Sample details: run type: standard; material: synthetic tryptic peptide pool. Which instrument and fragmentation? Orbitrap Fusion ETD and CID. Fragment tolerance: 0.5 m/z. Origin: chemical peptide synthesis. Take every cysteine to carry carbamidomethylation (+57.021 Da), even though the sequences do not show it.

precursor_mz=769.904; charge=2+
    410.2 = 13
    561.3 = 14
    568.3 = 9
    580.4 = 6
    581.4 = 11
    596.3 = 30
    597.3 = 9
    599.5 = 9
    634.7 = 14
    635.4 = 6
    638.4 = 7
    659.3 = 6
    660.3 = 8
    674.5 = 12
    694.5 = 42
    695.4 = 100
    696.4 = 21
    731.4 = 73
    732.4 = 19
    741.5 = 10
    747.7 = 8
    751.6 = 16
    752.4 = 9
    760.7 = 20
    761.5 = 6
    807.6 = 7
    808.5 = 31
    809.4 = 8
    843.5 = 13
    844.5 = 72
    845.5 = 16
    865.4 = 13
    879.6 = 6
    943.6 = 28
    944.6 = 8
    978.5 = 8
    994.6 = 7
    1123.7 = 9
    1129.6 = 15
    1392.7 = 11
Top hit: (+26.02)-YGYWVIGLEEGVK
Assignment confidence: 85%
Also possible: none found
Modified residues: an acetaldehyde adduct on the N-terminus
Calculated monoisotopic mass: 1537.7817 Da
Share of listed intensity explained: 73%
Cleavages seen: 7 of 12
Neutral mass: 1537.793 Da
Residues whose order the peaks leave open: Y1-Y3, E9-V12
Annotation:
561.3,y5
674.5,y6
731.4,y7
844.5,y8
943.6,y9
1129.6,y10
410.2,b3
596.3,b4
695.4,b5
808.5,b6
865.4,b7
978.5,b8
1392.7,b12
568.3,a4
760.7,precursor-18^2+
597.3,b4 isotope
696.4,b5 isotope
732.4,y7 isotope
809.4,b6 isotope
845.5,y8 isotope
944.6,y9 isotope